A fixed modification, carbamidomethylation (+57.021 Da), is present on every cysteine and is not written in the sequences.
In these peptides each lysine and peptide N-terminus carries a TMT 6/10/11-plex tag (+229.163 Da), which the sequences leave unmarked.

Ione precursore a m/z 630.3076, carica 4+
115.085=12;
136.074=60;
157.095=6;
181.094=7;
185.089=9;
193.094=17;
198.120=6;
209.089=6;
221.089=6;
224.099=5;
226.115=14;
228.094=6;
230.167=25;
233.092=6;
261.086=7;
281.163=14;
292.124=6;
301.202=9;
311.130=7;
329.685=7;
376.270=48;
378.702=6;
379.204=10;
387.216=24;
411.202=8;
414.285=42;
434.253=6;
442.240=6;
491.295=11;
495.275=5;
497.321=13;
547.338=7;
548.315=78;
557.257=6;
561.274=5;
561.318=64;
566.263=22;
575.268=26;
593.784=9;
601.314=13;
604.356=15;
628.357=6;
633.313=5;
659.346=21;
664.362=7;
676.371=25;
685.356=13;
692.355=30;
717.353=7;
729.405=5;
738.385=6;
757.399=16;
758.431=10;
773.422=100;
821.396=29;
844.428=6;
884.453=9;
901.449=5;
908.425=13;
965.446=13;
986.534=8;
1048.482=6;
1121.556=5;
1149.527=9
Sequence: ALM[+15.9949]MESGTTMVGYQPQGDK
Conf.: 99%
Mods: oxidation on M3
Monoisotopic mass: 2517.2319 Da
Explained intensity: 75%
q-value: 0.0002
Protein match: Glutamate decarboxylase 1 (Gad1, P48318)
Stretches of unproven order: T8-V11, G12-Q14
Explained peaks: 136.07 -> imm(Y), 157.10 -> internal VG, 193.09 -> internal GY-CO, 198.12 -> internal QP-CO, 221.09 -> internal GY, 226.12 -> internal QP, 230.17 -> intact tag, 233.09 -> internal TM, 261.09 -> internal ME, 292.12 -> internal YQ, 301.20 -> b(1), 329.69 -> y(4)-H2O(2+), 376.27 -> y(1), 378.70 -> y(5)-NH3(2+), 387.22 -> y(5)(2+), 414.29 -> b(2), 442.24 -> y(6)-H2O(2+), 491.30 -> y(2), 497.32 -> b(3)-CH4SO, 548.32 -> y(3), 561.32 -> b(3), 628.36 -> b(4)-CH4SO, 659.35 -> y(4)-NH3, 664.36 -> a(4), 676.37 -> y(4), 692.36 -> b(4), 757.40 -> b(5)-CH4SO, 773.42 -> y(5), 821.40 -> b(5), 844.43 -> b(6)-CH4SO, 884.45 -> y(6)-NH3, 901.45 -> b(7)-CH4SO, 908.43 -> b(6), 965.45 -> b(7), 1048.48 -> b(8)-H2O, 1121.56 -> y(8), 1149.53 -> b(9)-H2O

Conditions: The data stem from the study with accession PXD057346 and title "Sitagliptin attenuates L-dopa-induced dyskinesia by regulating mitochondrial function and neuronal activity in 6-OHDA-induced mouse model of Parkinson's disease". The sample originates from Mus musculus. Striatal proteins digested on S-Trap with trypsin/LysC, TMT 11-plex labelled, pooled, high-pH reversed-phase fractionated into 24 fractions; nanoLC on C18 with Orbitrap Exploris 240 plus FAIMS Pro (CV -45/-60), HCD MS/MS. Recorded for this sample: run type: fraction series; material: striatum; mixed conditions: vehicle + L-dopa and sitagliptin + L-dopa; fraction: fraction 05. Proteins were proteolysed with trypsin. The fragmentation method was HCD, and the measurements were made on Orbitrap Exploris 240.